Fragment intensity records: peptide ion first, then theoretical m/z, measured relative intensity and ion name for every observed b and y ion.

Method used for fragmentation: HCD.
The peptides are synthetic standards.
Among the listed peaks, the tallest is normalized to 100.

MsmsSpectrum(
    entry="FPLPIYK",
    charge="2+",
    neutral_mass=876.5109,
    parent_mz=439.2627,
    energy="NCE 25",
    moz=[147.113, 245.128, 260.660, 310.176, 317.202, 358.213, 365.729, 423.260, 455.265, 520.313, 568.349, 633.397, 730.450],
    ab=[5, 15, 2, 9, 2, 5, 100, 2, 1, 55, 2, 29, 40],
    label=["y1", "b2", "y4(2+)", "y2", "y5(2+)", "b3", "y6(2+)", "y3", "b4", "y4", "b5", "y5", "y6"]
)

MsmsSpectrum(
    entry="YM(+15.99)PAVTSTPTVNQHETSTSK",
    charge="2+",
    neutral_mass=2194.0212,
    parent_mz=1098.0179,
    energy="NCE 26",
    moz=[311.106, 422.225, 479.196, 578.264, 679.312, 789.374, 867.392, 942.969, 1031.475, 1328.644, 1429.692, 1516.724, 1617.771, 1716.840],
    ab=[21, 3, 10, 16, 4, 4, 4, 100, 9, 39, 10, 9, 18, 4],
    label=["b2", "y4", "b4", "b5", "b6", "y7", "b8", "y18(2+)", "y9", "y12", "y13", "y14", "y15", "y16"]
)

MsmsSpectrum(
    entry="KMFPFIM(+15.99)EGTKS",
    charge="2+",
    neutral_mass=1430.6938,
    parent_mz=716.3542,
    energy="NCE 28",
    moz=[106.050, 234.145, 260.143, 335.193, 391.192, 392.214, 407.211, 504.264, 513.252, 521.257, 549.262, 586.786, 651.332, 652.307, 663.833, 668.292, 764.416, 781.376, 911.452, 928.444, 1025.497, 1040.494, 1097.516, 1172.566, 1198.563, 1303.606],
    ab=[2, 27, 19, 5, 2, 21, 61, 4, 21, 14, 3, 31, 5, 15, 7, 16, 12, 11, 10, 12, 100, 10, 8, 42, 22, 22],
    label=["y1", "y2", "b2", "y3", "y7(2+)", "y4", "b3", "b4", "y9(2+)", "y5", "b9(2+)", "y10(2+)", "b5", "y11(2+)", "b11(2+)", "y6", "b6", "y7", "b7", "y8", "y9", "b8", "b9", "y10", "b10", "y11"]
)

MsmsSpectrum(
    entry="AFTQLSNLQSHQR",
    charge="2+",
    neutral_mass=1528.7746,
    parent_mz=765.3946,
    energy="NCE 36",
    moz=[175.119, 219.113, 303.178, 320.160, 440.236, 527.268, 655.327, 768.411, 882.454, 969.486, 1082.570, 1210.629, 1311.676],
    ab=[31, 32, 7, 7, 7, 23, 22, 20, 28, 100, 51, 22, 7],
    label=["y1", "b2", "y2", "b3", "y3", "y4", "y5", "y6", "y7", "y8", "y9", "y10", "y11"]
)

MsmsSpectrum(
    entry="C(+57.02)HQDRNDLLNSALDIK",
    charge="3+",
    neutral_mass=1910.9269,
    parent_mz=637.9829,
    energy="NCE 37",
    moz=[147.113, 260.197, 298.097, 375.224, 406.167, 463.680, 520.222, 576.764, 633.786, 646.377, 677.302, 697.283, 712.820, 760.420, 926.353, 1039.437, 1152.521],
    ab=[95, 69, 45, 14, 8, 100, 39, 23, 21, 8, 10, 10, 10, 15, 40, 15, 9],
    label=["y1", "y2", "b2", "y3", "b6(2+)", "b7(2+)", "b8(2+)", "b9(2+)", "b10(2+)", "y6", "b11(2+)", "b5", "b12(2+)", "y7", "b7", "b8", "b9"]
)

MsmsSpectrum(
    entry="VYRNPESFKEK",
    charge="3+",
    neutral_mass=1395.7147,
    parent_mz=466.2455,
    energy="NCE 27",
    moz=[147.113, 263.139, 267.145, 276.155, 315.672, 319.679, 380.193, 404.250, 419.240, 423.709, 432.727, 497.243, 533.283, 551.319, 561.291, 567.799, 625.812, 630.336, 638.351, 649.330, 759.378, 767.393, 846.410, 864.446, 993.479],
    ab=[5, 4, 3, 6, 8, 9, 17, 7, 3, 6, 18, 4, 47, 11, 1, 34, 7, 1, 73, 100, 8, 6, 3, 2, 3],
    label=["y1", "b2", "b4(2+)", "y2", "b5(2+)", "y5(2+)", "b6(2+)", "y3", "b3", "b7(2+)", "y7(2+)", "b8(2+)", "b4", "y4", "b9(2+)", "y9(2+)", "b10(2+)", "b5", "y5", "y10(2+)", "b6", "y6", "b7", "y7", "b8"]
)

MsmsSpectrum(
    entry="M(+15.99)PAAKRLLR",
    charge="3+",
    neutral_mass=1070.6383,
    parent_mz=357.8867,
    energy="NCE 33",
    moz=[175.119, 245.095, 279.198, 288.203, 343.245, 378.764, 401.287, 414.282, 462.809],
    ab=[100, 2, 4, 12, 4, 25, 13, 44, 72],
    label=["y1", "b2", "y4(2+)", "y2", "y5(2+)", "y6(2+)", "y3", "y7(2+)", "y8(2+)"]
)

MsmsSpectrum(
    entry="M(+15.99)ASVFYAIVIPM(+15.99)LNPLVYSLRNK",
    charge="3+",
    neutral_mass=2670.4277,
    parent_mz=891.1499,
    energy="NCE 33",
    moz=[147.113, 219.080, 261.156, 306.112, 405.180, 417.257, 530.341, 545.324, 552.249, 602.346, 617.373, 658.888, 715.312, 732.406, 780.436, 780.932, 786.349, 837.474, 879.505, 887.008, 899.433, 943.550, 979.069, 992.589, 998.502, 1060.600, 1089.641, 1111.586, 1134.135, 1203.684, 1227.185, 1316.769, 1463.804, 1560.857, 1673.941, 1773.009],
    ab=[1, 94, 2, 24, 11, 5, 4, 9, 10, 3, 12, 3, 4, 2, 37, 100, 12, 17, 16, 9, 11, 7, 7, 3, 7, 5, 52, 2, 4, 19, 2, 11, 3, 67, 7, 3],
    label=["y1", "b2", "y2", "b3", "b4", "y3", "y4", "y9(2+)", "b5", "y10(2+)", "y5", "y11(2+)", "b6", "y12(2+)", "y6", "y13(2+)", "b7", "y14(2+)", "y7", "y15(2+)", "b8", "y16(2+)", "y17(2+)", "y8", "b9", "y18(2+)", "y9", "b10", "y19(2+)", "y10", "y21(2+)", "y11", "y12", "y13", "y14", "y15"]
)

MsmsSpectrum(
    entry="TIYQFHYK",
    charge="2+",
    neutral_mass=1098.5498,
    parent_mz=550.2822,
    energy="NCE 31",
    moz=[147.113, 215.139, 310.176, 361.685, 378.202, 443.216, 447.235, 499.758, 506.261, 594.303, 653.329, 722.362, 790.388, 885.425, 953.452, 998.509],
    ab=[6, 42, 16, 1, 2, 24, 24, 5, 1, 27, 1, 15, 1, 100, 1, 2],
    label=["y1", "b2", "y2", "y5(2+)", "b3", "y6(2+)", "y3", "y7(2+)", "b4", "y4", "b5", "y5", "b6", "y6", "b7", "y7"]
)

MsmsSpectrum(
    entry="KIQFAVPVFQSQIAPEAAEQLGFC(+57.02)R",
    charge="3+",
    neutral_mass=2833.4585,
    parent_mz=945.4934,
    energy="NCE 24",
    moz=[175.119, 242.186, 335.150, 370.245, 392.739, 442.274, 455.216, 482.218, 515.808, 517.313, 526.253, 539.240, 579.837, 588.350, 590.774, 623.353, 639.301, 652.324, 674.819, 687.419, 731.361, 743.924, 779.443, 780.382, 784.472, 795.391, 827.969, 838.907, 883.540, 892.491, 902.936, 909.425, 928.009, 963.528, 976.470, 980.462, 1028.049, 1030.608, 1051.499, 1074.531, 1092.078, 1124.065, 1148.620, 1158.667, 1177.131, 1180.542, 1245.699, 1277.594, 1348.631, 1373.758, 1461.715, 1486.842, 1557.879, 1589.774, 1676.806],
    ab=[2, 1, 9, 3, 1, 1, 1, 9, 3, 3, 1, 27, 7, 11, 1, 9, 63, 11, 26, 65, 2, 22, 15, 9, 1, 1, 1, 1, 15, 1, 1, 10, 2, 1, 1, 11, 1, 8, 8, 8, 2, 1, 3, 6, 1, 3, 3, 100, 38, 6, 8, 7, 15, 1, 2],
    label=["y1", "b2", "y2", "b3", "b7(2+)", "b8(2+)", "y7(2+)", "y3", "b9(2+)", "b4", "y9(2+)", "y4", "b10(2+)", "b5", "y10(2+)", "b11(2+)", "y11(2+)", "y5", "y12(2+)", "b6", "y13(2+)", "b13(2+)", "b14(2+)", "y6", "b7", "y14(2+)", "b15(2+)", "y15(2+)", "b8", "b16(2+)", "y16(2+)", "y7", "b17(2+)", "b18(2+)", "y17(2+)", "y8", "b19(2+)", "b9", "y9", "y19(2+)", "b20(2+)", "y20(2+)", "b21(2+)", "b10", "b22(2+)", "y10", "b11", "y11", "y12", "b12", "y13", "b13", "b14", "y14", "y15"]
)

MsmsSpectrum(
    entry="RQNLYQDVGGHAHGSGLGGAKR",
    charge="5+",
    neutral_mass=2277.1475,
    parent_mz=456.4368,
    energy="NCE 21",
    moz=[175.119, 244.651, 256.651, 338.182, 383.207, 399.210, 402.212, 402.215, 421.222, 447.222, 454.245, 459.725, 470.260, 488.294, 492.587, 505.778, 512.294, 535.273, 589.628, 631.329, 675.357, 680.863, 738.377, 803.416, 918.443],
    ab=[3, 2, 8, 9, 5, 30, 8, 8, 59, 8, 33, 5, 7, 8, 100, 3, 92, 49, 13, 27, 28, 5, 7, 3, 8],
    label=["y1", "y5(2+)", "b4(2+)", "b5(2+)", "y12(3+)", "b3", "b6(2+)", "y13(3+)", "y14(3+)", "b12(3+)", "y15(3+)", "b7(2+)", "y10(2+)", "y5", "y16(3+)", "y11(2+)", "b4", "y17(3+)", "y18(3+)", "y14(2+)", "b5", "y15(2+)", "y16(2+)", "b6", "b7"]
)

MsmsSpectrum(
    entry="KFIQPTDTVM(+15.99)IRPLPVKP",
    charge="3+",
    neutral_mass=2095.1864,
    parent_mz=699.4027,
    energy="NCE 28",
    moz=[116.071, 244.166, 276.171, 389.255, 517.313, 723.892, 790.447, 828.961, 830.441, 877.487, 911.019, 927.021, 984.553, 991.069],
    ab=[50, 16, 5, 6, 11, 3, 13, 27, 5, 5, 6, 100, 4, 42],
    label=["y1", "y2", "b2", "b3", "b4", "b12(2+)", "y14(2+)", "b14(2+)", "b7", "b15(2+)", "y16(2+)", "b16(2+)", "y17(2+)", "b17(2+)"]
)